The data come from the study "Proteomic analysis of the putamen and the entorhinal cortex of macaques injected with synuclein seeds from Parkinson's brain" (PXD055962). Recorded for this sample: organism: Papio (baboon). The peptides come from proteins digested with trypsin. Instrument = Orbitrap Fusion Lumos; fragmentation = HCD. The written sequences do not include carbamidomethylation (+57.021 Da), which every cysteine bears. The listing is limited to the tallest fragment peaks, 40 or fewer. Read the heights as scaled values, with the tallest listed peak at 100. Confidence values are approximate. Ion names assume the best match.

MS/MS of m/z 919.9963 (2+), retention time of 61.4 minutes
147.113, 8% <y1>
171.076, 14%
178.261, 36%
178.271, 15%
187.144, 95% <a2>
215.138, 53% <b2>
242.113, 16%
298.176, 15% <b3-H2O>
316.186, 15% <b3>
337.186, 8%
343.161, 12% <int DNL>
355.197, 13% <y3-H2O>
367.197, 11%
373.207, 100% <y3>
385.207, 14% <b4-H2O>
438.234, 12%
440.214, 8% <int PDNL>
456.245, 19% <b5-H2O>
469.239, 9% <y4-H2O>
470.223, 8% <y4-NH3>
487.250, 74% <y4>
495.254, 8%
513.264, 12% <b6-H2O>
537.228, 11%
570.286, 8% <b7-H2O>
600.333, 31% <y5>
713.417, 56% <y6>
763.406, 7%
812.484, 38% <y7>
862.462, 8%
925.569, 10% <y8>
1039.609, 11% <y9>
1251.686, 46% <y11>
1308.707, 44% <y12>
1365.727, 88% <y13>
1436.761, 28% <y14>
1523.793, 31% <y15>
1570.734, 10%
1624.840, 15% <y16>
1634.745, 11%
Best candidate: TLTSAGGPDNLVLLNPEK
Reliability: 99%
Elemental formula: C80H135N21O28 | Intensity explained: 84%